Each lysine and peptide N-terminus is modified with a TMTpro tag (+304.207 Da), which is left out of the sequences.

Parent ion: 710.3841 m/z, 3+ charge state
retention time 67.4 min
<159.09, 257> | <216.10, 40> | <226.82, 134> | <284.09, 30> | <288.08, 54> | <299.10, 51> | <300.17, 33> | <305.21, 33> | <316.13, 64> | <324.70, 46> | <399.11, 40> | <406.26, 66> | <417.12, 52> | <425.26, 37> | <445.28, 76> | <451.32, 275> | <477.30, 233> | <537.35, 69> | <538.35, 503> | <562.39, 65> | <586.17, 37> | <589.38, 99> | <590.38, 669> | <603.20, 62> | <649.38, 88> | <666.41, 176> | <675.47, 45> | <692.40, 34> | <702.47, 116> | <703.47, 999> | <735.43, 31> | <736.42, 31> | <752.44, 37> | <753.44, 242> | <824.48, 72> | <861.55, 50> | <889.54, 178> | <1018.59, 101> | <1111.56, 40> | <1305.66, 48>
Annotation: 451.32 y1, 538.35 y2, 666.41 y3, 753.44 y4, 824.48 y5, 1111.56 y8, 406.26 b1, 477.30 b2, 590.38 b3, 703.47 b4, 889.54 b5, 1018.59 b6, 1305.66 b9, 649.38 y3-NH3, 324.70 y3-H2O^2+, 735.43 y4-H2O, 736.42 y4-NH3, 562.39 a3, 675.47 a4, 861.55 a5, 216.10 internal SQ, 288.08 internal GDD, 300.17 internal IW, 316.13 internal WE, 417.12 internal EGDD, 159.09 imm(W), 305.21 cleaved tag
Likeliest peptide: TAIIWEGDDASQSK
Confidence: near certain, 99%
Elemental formula: C81[13C]14H151N19[15N]4O31 | Calculated monoisotopic mass: 2128.1297 Da | Bonds covered: 11 of 13 | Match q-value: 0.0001 | Neutral mass: 2128.130 Da

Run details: Proteins were proteolysed with trypsin. The instrument in this experiment was Orbitrap Fusion Lumos.